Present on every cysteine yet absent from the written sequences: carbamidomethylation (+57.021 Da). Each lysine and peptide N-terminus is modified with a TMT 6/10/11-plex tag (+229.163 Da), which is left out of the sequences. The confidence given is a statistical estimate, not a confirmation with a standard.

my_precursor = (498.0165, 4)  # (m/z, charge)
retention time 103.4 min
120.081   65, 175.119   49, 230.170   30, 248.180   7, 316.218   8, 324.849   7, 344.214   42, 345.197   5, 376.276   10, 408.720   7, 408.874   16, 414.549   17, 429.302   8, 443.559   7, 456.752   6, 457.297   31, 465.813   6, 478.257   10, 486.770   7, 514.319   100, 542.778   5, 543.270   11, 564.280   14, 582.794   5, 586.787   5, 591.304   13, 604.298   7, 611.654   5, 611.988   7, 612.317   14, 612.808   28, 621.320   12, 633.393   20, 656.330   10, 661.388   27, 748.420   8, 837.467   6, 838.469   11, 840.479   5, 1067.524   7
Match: NLGFSPGDREENIRR
Match confidence: 99%
Alternative assignments: none close
Molecular formula: C81[13C]4H138N27[15N]O27
Calculated monoisotopic mass: 1988.0391 Da
Share of listed intensity explained: 79%
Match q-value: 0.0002
Fragment ions:
ion	m/z
F immonium	120.08
y1	175.12
cleaved tag	230.17
a1	316.22
y7^3	324.85
b1	344.21
y6^2	408.72
y10^3	414.55
a2	429.30
y11^3	443.56
b2	457.30
y7-17^2	478.26
y7^2	486.77
b3	514.32
y9-17^2	564.28
y10-18^2	612.32
y10-17^2	612.81
y10^2	621.32
a4	633.39
y11-17^2	656.33
b4	661.39
b5	748.42

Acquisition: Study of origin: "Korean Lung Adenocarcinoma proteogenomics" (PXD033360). The sample is from Homo sapiens. Conditions of this sample: material: lung tissue; clinical group: never-smoker lung adenocarcinoma without EGFR or ALK alteration; extract: tryptic peptides, high-pH reversed-phase fraction, global proteome; fraction: 17. The proteins had been digested by trypsin. Instrument and fragmentation method: Q Exactive, HCD.